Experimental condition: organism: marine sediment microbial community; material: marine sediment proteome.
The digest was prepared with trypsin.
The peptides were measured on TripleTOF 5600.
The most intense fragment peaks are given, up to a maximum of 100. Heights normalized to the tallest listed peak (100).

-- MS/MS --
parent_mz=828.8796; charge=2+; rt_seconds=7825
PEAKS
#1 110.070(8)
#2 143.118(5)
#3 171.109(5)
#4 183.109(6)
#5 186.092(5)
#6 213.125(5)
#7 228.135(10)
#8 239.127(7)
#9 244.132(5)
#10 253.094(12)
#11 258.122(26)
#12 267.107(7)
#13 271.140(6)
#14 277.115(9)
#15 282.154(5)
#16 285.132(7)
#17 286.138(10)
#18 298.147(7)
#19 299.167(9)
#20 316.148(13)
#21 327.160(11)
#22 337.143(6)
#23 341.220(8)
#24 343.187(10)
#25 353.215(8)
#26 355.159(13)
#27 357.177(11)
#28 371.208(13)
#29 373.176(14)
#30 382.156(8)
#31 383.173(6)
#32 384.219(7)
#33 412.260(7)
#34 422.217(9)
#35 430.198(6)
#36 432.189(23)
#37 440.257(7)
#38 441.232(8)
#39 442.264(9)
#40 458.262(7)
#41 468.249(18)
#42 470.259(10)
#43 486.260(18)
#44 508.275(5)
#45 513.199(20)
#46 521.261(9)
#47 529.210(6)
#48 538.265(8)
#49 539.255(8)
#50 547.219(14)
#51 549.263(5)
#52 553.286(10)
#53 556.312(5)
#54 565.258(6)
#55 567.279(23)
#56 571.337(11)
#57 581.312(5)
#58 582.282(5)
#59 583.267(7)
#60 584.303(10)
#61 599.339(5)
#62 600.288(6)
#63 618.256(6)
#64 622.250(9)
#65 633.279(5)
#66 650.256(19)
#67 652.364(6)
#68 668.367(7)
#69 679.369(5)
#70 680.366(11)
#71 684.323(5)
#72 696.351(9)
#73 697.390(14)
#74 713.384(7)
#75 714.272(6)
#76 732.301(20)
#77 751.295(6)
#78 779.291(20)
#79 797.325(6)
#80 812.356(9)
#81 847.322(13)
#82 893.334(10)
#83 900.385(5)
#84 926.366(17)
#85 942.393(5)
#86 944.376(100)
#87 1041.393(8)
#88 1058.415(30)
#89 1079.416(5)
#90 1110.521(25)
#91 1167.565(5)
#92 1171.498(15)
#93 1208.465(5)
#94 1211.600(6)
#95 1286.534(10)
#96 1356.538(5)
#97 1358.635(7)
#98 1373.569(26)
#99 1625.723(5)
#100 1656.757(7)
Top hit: LGISDLNPDNADHEF [firm, 99%]
Molecular formula: C71H105N19O27 | Calculated monoisotopic mass: 1655.7427 Da | Precursor mass error: +1.2 ppm | Matched intensity: 44% | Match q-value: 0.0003 | Neutral mass: 1655.745 Da | Order taken from the database: L1-I3, H13-F15
Interpreted peaks: 944.376 (y(8)+), 1058.415 (y(9)+), 1373.569 (y(12)+), 1110.521 (b(11)+), 432.189 (y(3)+), 732.301 (y(6)+), 650.256 (int(PDNADH)), 486.260 (b(5)+), 468.249 (b(5)-H2O+), 926.366 (y(8)-H2O+), 1171.498 (y(10)+), 547.219 (y(4)+), 847.322 (y(7)+), 316.148 (int(ISD)), 1286.534 (y(11)+), 277.115 (y(2)-H2O+), 696.351 (b(7)-NH3+), 353.215 (b(4)-H2O+), 110.070 (Imm-H), 1041.393 (y(9)-NH3+), 713.384 (b(7)+), 458.262 (a(5)+), 1656.757 (p+), 529.210 (y(4)-H2O+), 618.256 (y(5)+), 714.272 (y(6)-H2O+), 1356.538 (y(12)-NH3+), 599.339 (b(6)+), 143.118 (a(2)+)